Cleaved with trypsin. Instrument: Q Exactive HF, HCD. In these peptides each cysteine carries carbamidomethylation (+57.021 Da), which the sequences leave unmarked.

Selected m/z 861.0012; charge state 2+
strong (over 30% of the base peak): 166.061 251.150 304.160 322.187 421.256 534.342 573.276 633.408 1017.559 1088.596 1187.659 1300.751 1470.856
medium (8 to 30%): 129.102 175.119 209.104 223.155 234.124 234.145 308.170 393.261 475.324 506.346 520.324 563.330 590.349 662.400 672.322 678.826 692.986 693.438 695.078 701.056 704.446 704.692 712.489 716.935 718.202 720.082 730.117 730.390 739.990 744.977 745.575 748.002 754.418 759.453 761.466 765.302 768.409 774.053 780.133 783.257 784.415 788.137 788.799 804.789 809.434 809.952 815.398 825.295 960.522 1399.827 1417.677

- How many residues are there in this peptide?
  Residue count: 17.

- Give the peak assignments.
  y2 234.145
y4 475.324
y10 1017.559
y11 1088.596
y12 1187.659
y13 1300.751
y14 1399.827
y15 1470.856
b2 251.150
b3 322.187
b4 421.256
b5 534.342
b6 633.408
b7 704.446
b8 761.466
y1-H2O 129.102
a2 223.155
a4 393.261
a5 506.346
int(HA) 209.104
int(HAV) 308.170

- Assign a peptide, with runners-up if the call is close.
    IHAVLVAGGVEAEKLSK | near certain

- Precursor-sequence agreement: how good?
  Theory gives m/z 861.0014; the error is then -0.3 ppm.